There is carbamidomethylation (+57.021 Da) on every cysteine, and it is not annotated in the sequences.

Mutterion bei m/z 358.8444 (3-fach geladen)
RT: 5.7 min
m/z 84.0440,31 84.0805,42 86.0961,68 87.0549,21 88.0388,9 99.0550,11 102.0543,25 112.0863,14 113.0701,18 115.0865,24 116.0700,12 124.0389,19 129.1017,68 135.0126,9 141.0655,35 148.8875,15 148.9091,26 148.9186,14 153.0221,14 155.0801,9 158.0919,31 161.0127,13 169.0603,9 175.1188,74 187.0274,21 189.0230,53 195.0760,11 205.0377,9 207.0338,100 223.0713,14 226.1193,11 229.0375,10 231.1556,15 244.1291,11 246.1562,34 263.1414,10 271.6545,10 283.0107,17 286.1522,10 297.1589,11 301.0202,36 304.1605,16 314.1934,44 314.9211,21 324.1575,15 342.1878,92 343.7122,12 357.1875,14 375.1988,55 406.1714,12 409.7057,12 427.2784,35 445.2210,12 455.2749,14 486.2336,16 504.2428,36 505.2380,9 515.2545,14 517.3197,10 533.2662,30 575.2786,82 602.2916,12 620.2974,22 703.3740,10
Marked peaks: 84.0440 = imm E-H2O; 84.0805 = imm K-NH3; 87.0549 = a1+; 88.0388 = imm D; 102.0543 = imm E; 112.0863 = imm R-NH3; 158.0919 = a2+; 169.0603 = b2-NH3+; 175.1188 = y1+; 286.1522 = y2-H2O+; 304.1605 = y2+; 357.1875 = y3-H2O+; 375.1988 = y3+; 409.7057 = y7++; 445.2210 = y8++; 486.2336 = y4-H2O+; 504.2428 = y4+; 575.2786 = y5+; 703.3740 = y6+
Peptide candidates: {"NAADKAEAER": "very high, 99%"}
Molecular formula: C42H71N15O18 | Theoretical neutral mass: 1073.5102 Da | Share of listed intensity explained: 33% | Backbone bonds with an ion: 8 of 9 | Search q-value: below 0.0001 | Species: Toxoplasma gondii | Observed mass: 1073.511 Da

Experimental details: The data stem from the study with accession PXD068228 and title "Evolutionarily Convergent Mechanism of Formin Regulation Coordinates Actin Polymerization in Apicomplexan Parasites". The biological source of the sample is Toxoplasma gondii ME49. Recorded for this sample: strain: ME49; extract: in-gel tryptic digest. Digest: trypsin. Tandem mass spectra were obtained on Orbitrap Eclipse.